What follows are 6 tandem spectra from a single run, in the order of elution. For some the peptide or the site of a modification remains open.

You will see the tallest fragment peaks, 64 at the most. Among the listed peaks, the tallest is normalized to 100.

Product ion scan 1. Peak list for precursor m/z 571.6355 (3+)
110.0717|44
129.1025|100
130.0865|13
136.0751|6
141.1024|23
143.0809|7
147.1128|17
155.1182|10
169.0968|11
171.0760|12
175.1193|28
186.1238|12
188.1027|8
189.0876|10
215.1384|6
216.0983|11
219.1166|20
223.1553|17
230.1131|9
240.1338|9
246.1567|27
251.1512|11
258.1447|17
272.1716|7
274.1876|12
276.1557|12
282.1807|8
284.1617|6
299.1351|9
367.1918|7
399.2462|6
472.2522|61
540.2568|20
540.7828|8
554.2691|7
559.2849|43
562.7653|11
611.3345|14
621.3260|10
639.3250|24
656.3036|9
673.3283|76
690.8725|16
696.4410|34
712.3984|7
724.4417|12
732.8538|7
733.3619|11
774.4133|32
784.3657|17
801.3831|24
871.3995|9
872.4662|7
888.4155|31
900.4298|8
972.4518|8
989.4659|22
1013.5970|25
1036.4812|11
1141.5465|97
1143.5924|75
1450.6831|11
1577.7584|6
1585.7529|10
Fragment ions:
m/z 175.1193: y1
m/z 246.1567: y2
m/z 188.1027: y3++
m/z 472.2522: y4
m/z 559.2849: y5
m/z 673.3283: y6
m/z 801.3831: y7
m/z 888.4155: y8
m/z 989.4659: y9
m/z 186.1238: b1
m/z 724.4417: b6
m/z 621.3260: b11++
m/z 656.3036: y6-NH3
m/z 784.3657: y7-NH3
m/z 871.3995: y8-NH3
m/z 696.4410: a6
m/z 282.1807: internal-PAI
m/z 299.1351: internal-NSP
Top candidate: [+57.0215]-KKEPAITSQNSPEAR, probability 55%; else K[+57.0215]KEPAITSQNSPEAR, probability 10%; else KK[+57.0215]EPAITSQNSPEAR, probability 5%
The peaks do not settle the modification site.

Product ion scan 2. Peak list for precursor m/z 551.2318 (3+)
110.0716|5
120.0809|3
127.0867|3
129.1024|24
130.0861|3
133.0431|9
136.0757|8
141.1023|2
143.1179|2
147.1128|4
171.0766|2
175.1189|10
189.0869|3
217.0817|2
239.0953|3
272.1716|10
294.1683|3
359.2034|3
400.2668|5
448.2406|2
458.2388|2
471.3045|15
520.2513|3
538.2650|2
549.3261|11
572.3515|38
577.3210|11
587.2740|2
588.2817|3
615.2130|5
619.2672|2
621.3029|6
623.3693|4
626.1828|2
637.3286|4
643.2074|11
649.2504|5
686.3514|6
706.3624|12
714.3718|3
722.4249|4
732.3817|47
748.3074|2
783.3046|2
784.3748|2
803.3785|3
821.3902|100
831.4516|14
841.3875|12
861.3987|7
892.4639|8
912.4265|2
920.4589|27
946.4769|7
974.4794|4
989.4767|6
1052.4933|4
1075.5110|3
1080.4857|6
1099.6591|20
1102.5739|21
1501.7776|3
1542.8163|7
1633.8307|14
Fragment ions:
m/z 147.1128: y1
m/z 520.2513: y4
m/z 621.3029: y5
m/z 841.3875: y7
m/z 912.4265: y8
m/z 643.2074: b4
m/z 129.1024: y1-H2O
m/z 130.0861: y1-NH3
m/z 626.1828: b4-NH3
m/z 615.2130: a4
m/z 110.0716: imm. H
m/z 133.0431: imm. C(cam)
m/z 136.0757: imm. Y
Top candidate: QH[+57.0215]C[+57.0215]C[+57.0215]PAGYTC[+57.0215]NVK, probability 20%; else [+57.0215]-QHC[+57.0215]C[+57.0215]PAGYTC[+57.0215]NVK, probability 15%
The peaks do not settle the modification site.

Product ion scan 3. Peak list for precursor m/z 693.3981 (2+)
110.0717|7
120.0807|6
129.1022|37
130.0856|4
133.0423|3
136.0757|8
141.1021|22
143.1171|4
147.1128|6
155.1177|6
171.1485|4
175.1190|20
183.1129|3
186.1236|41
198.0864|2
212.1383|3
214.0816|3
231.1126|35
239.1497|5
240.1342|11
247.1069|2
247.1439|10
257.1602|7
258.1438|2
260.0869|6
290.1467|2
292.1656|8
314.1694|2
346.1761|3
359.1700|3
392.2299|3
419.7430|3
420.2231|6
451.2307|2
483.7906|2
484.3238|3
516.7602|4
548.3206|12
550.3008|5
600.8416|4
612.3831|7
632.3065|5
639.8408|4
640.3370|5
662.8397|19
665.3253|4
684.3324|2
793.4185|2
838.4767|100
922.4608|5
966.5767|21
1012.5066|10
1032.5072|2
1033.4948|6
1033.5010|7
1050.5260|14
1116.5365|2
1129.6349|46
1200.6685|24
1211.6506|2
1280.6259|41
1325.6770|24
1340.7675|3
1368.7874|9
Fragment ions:
m/z 175.1190: y1
m/z 484.3238: y4
m/z 612.3831: y5
m/z 838.4767: y7
m/z 419.7430: y7++
m/z 966.5767: y8
m/z 483.7906: y8++
m/z 1129.6349: y9
m/z 1200.6685: y10
m/z 600.8416: y10++
m/z 257.1602: b2
m/z 420.2231: b3
m/z 548.3206: b4
m/z 239.1497: b2-H2O
m/z 240.1342: b2-NH3
m/z 392.2299: a3
m/z 292.1656: internal-YK
m/z 136.0757: imm. Y
Top candidate: K[+57.0215]AYKPEQPLVR, probability 65%; else [+57.0215]-KAYKPEQPLVR, probability 25%
The peaks do not settle the modification site.
Species: Homo sapiens

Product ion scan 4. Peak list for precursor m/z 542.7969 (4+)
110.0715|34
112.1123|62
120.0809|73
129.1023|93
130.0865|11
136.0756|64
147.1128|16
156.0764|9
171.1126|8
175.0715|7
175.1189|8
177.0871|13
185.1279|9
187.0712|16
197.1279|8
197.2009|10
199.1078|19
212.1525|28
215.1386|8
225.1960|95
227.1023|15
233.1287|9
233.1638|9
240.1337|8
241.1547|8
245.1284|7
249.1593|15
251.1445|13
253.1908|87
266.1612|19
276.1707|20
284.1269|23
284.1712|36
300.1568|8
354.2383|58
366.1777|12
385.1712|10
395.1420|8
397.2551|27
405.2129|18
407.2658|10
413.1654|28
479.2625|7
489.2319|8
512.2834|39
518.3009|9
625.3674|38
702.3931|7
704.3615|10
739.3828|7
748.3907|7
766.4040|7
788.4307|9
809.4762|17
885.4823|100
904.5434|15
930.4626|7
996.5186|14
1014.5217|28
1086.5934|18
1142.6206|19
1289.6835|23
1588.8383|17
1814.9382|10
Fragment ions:
m/z 147.1128: y1
m/z 284.1712: y2
m/z 397.2551: y3
m/z 512.2834: y4
m/z 625.3674: y5
m/z 788.4307: y6
m/z 885.4823: y7
m/z 1014.5217: y8
m/z 1142.6206: y9
m/z 1289.6835: y10
m/z 1588.8383: y13
m/z 1814.9382: y15
m/z 253.1908: b2
m/z 354.2383: b3
m/z 766.4040: b7
m/z 129.1023: y1-H2O
m/z 130.0865: y1-NH3
m/z 266.1612: y2-H2O
m/z 996.5186: y8-H2O
m/z 748.3907: b7-H2O
m/z 112.1123: a1
m/z 225.1960: a2
m/z 171.1126: internal-TP-CO
m/z 187.0712: internal-EG
m/z 197.1279: internal-LT-H2O
m/z 199.1078: internal-TP
m/z 215.1386: internal-LT
m/z 227.1023: internal-PE
m/z 276.1707: internal-FK
m/z 300.1568: internal-GEI
m/z 366.1777: internal-DIH
m/z 385.1712: internal-TPEG
m/z 405.2129: internal-FKE
m/z 413.1654: internal-PEGE
m/z 479.2625: internal-LDIH
m/z 489.2319: internal-PYLD
m/z 518.3009: internal-EIFK
m/z 110.0715: imm. H
m/z 120.0809: imm. F
m/z 136.0756: imm. Y
Top candidate: [+26.0157]-ILTPEGEIFKEPYLDIHK, probability 85%
Bonds covered: 14 of 17; Species: Homo sapiens

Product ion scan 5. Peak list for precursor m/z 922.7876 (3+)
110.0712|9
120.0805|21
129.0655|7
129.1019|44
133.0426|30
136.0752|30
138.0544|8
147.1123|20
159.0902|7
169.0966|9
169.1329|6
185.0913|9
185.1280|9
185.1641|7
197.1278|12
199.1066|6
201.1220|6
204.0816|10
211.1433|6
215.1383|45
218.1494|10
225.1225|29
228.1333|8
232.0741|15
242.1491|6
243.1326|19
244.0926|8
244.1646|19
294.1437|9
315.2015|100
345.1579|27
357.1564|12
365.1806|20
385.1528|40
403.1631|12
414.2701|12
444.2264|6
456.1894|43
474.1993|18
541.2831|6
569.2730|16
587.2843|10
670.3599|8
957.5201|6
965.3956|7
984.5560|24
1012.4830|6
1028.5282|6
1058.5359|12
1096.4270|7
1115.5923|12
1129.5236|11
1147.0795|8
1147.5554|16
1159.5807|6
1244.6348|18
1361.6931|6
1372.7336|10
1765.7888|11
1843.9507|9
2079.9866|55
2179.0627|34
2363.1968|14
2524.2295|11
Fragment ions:
m/z 147.1123: y1
m/z 218.1494: y2
m/z 315.2015: y3
m/z 414.2701: y4
m/z 984.5560: y9
m/z 1115.5923: y10
m/z 1244.6348: y11
m/z 1372.7336: y12
m/z 2079.9866: y18
m/z 2179.0627: y19
m/z 243.1326: b2
m/z 403.1631: b3
m/z 474.1993: b4
m/z 587.2843: b5
m/z 129.1019: y1-H2O
m/z 201.1220: y2-NH3
m/z 225.1225: b2-H2O
m/z 385.1528: b3-H2O
m/z 456.1894: b4-H2O
m/z 569.2730: b5-H2O
m/z 215.1383: a2
m/z 169.0966: internal-PA
m/z 169.1329: internal-VP-CO
m/z 185.1280: internal-AL
m/z 197.1278: internal-VP
m/z 204.0816: internal-C[+57.0215]A-CO
m/z 232.0741: internal-C[+57.0215]A
m/z 345.1579: internal-IC[+57.0215]A
m/z 357.1564: internal-PMQ
m/z 444.2264: internal-C[+57.0215]ALV
m/z 670.3599: internal-PMQTLV
m/z 120.0805: imm. F
m/z 133.0426: imm. C(cam)
Top candidate: EIC[+57.0215]ALVGFC[+57.0215]DEVKEMPMQTLVPAK as its M+1 isotope, probability 99%
Bonds covered: 13 of 23; Species: Homo sapiens

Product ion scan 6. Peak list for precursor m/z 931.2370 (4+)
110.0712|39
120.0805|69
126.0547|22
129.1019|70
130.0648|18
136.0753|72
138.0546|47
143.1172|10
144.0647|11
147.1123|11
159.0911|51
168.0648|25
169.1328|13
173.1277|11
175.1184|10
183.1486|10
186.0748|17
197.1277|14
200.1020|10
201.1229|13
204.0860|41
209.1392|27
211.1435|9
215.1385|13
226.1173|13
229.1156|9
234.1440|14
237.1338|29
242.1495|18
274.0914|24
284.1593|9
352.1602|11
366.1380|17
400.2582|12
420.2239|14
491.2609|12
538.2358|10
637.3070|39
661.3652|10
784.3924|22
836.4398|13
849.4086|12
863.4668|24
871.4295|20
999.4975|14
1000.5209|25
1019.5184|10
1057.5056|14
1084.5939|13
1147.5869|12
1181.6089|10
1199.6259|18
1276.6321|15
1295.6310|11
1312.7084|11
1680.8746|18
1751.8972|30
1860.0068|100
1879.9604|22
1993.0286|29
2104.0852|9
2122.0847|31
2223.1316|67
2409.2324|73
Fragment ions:
m/z 147.1123: y1
m/z 234.1440: y2
m/z 420.2239: y3
m/z 491.2609: y4
m/z 661.3652: y6
m/z 863.4668: y8
m/z 1000.5209: y9
m/z 1147.5869: y10
m/z 1276.6321: y11
m/z 1680.8746: y14
m/z 1751.8972: y15
m/z 1879.9604: y16
m/z 1993.0286: y17
m/z 2122.0847: y18
m/z 2223.1316: y19
m/z 2409.2324: y20
m/z 237.1338: b2
m/z 352.1602: b3
m/z 538.2358: b4
m/z 637.3070: b5
m/z 836.4398: b7
m/z 999.4975: b8
m/z 1199.6259: b10
m/z 1312.7084: b11
m/z 129.1019: y1-H2O
m/z 2104.0852: y18-H2O
m/z 1181.6089: b10-H2O
m/z 209.1392: a2
m/z 173.1277: internal-LS-CO
m/z 200.1020: internal-QA
m/z 201.1229: internal-LS
m/z 242.1495: internal-LQ
m/z 110.0712: imm. H
m/z 120.0805: imm. F
m/z 136.0753: imm. Y
m/z 159.0911: imm. W
Top candidate: HVDWVKAYLSIWTELQAYIKEFHTTGLAWSK as its M+1 isotope, probability 99%
Bonds covered: 23 of 30; Species: Homo sapiens

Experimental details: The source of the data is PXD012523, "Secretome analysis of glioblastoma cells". Taxon: Homo sapiens. The peptides come from proteins digested with trypsin. Measurements were performed with Q Exactive as the instrument.